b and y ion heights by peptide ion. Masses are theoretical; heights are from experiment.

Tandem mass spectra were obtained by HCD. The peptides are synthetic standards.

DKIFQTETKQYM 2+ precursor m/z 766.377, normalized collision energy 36
150.06:310 "y1"
244.13:999 "b2"
313.12:320 "y2"
357.21:739 "b3"
367.20:10 "b6++"
441.18:60 "y3"
504.28:130 "b4"
569.28:170 "y4"
610.32:60 "b10++"
632.34:70 "b5"
670.32:100 "y5"
691.85:20 "b11++"
708.86:10 "y11++"
733.39:40 "b6"
799.37:40 "y6"
862.43:60 "b7"
900.41:60 "y7"
963.48:60 "b8"
1028.47:30 "y8"
1091.57:80 "b9"
1175.54:60 "y9"
1219.63:30 "b10"
1288.62:20 "y10"

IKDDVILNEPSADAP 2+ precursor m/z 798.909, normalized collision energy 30
187.11:999 "y2"
472.24:20 "b4"
557.26:140 "y6"
571.31:100 "b5"
684.39:130 "b6"
686.30:20 "y7"
797.48:70 "b7"
911.52:40 "b8"
913.43:20 "y9"
1040.56:110 "b9"
1410.71:140 "b13"

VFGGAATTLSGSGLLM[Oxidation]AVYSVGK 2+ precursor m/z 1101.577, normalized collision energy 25
147.11:30 "y1"
204.13:390 "y2"
303.20:120 "y3"
390.23:400 "y4"
432.22:110 "b5"
503.26:230 "b6"
553.30:519 "y5"
604.31:140 "b7"
652.37:130 "y6"
705.36:100 "b8"
723.40:140 "y7"
818.44:240 "b9"
870.44:210 "y8"
885.97:40 "y18++"
905.47:150 "b10"
950.00:30 "y20++"
962.49:80 "b11"
978.51:210 "y21++"
983.52:200 "y9"
1049.53:110 "b12"
1052.04:80 "y22++"
1096.61:110 "y10"
1153.63:350 "y11"
1219.63:110 "b14"
1240.66:200 "y12"
1297.68:719 "y13"
1332.72:80 "b15"
1384.71:999 "y14"
1479.75:110 "b16"
1497.80:400 "y15"
1550.79:70 "b17"
1598.85:360 "y16"
1649.86:140 "b18"
1699.89:340 "y17"
1770.93:130 "y18"
1812.92:90 "b19"

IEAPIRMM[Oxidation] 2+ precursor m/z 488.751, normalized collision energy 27
166.05:100 "y1"
243.13:759 "b2"
297.09:20 "y2"
314.17:180 "b3"
332.17:350 "y5++"
367.69:200 "y6++"
453.19:50 "y3"
566.28:60 "y4"
663.33:789 "y5"
734.37:999 "y6"
863.41:300 "y7"

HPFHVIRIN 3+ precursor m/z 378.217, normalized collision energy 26
133.06:190 "y1"
235.12:250 "b2"
260.13:370 "b4++"
376.23:629 "y6++"
382.19:440 "b3"
402.25:230 "y3"
449.77:180 "y7++"
498.29:979 "y8++"
515.33:999 "y4"
519.25:649 "b4"
614.40:739 "y5"
751.46:290 "y6"

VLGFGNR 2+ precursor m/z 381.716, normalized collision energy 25
175.12:10 "y1"
213.16:130 "b2"
270.18:20 "b3"
332.18:30 "y6++"
346.18:50 "y3"
493.25:60 "y4"
550.27:999 "y5"
663.36:170 "y6"

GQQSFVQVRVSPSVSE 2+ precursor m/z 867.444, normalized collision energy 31
148.06:260 "y1"
186.09:819 "b2"
235.09:679 "y2"
314.15:410 "b3"
334.16:130 "y3"
401.18:230 "b4"
421.19:30 "y4"
518.25:839 "y5"
548.25:140 "b5"
605.28:180 "y6"
608.83:60 "b11++"
647.31:130 "b6"
657.35:30 "b12++"
700.87:70 "b13++"
704.35:30 "y7"
750.40:40 "b14++"
775.37:70 "b7"
860.45:729 "y8"
874.44:70 "b8"
959.52:450 "y9"
1030.54:200 "b9"
1087.57:979 "y10"
1129.61:200 "b10"
1186.64:999 "y11"
1216.64:699 "b11"
1333.71:410 "y12"
1400.73:90 "b13"
1420.74:579 "y13"
1499.80:90 "b14"
1548.80:140 "y14"

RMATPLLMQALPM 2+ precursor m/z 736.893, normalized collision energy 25
247.11:999 "y2"
360.20:40 "y3"
392.23:40 "b7++"
457.75:120 "b8++"
460.23:30 "b4"
521.78:220 "b9++"
557.30:629 "b10++"
613.84:70 "b11++"
670.37:30 "b6"
783.45:120 "b7"
914.50:60 "b8"
1042.55:30 "b9"
1113.59:120 "b10"
1114.60:40 "y10"
1226.67:569 "b11"

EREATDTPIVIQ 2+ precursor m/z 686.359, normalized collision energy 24
147.08:729 "y1"
260.16:949 "y2"
359.23:150 "y3"
450.71:190 "b8++"
486.23:10 "b4"
507.25:380 "b9++"
556.78:849 "b10++"
569.37:140 "y5"
587.28:20 "b5"
613.32:290 "b11++"
670.41:20 "y6"
702.31:60 "b6"
803.35:200 "b7"
1013.49:480 "b9"
1112.56:999 "b10"
1225.64:440 "b11"

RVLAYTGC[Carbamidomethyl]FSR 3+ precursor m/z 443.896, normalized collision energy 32
175.12:140 "y1"
205.11:20 "y3++"
256.18:60 "b2"
262.15:170 "y2"
285.13:50 "y4++"
352.71:30 "b6++"
369.26:200 "b3"
409.22:519 "y3"
440.30:999 "b4"
569.25:390 "y4"
603.36:579 "b5"
626.27:839 "y5"
704.41:50 "b6"
727.32:310 "y6"
761.43:80 "b7"
890.38:30 "y7"

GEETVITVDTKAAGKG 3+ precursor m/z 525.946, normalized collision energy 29
187.07:769 "b2"
204.13:30 "y2"
261.16:80 "y3"
316.11:160 "b3"
316.69:170 "y7++"
332.19:50 "y4"
374.20:60 "y8++"
403.23:120 "y5"
417.16:90 "b4"
423.74:210 "y9++"
474.26:739 "y10++"
516.23:50 "b5"
530.80:999 "y11++"
580.34:310 "y12++"
630.86:340 "y13++"
632.37:130 "y7"
695.38:310 "y14++"
747.40:320 "y8"
846.47:250 "y9"
947.52:440 "y10"
1060.60:160 "y11"
1159.67:20 "y12"

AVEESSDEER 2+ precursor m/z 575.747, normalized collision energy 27
171.11:490 "b2"
175.12:60 "y1"
300.16:100 "b3"
304.16:90 "y2"
361.65:90 "y6++"
429.20:30 "b4"
433.20:70 "y3"
490.69:100 "y8++"
540.23:30 "y9++"
548.23:130 "y4"
635.26:220 "y5"
722.30:480 "y6"
851.34:490 "y7"
980.38:999 "y8"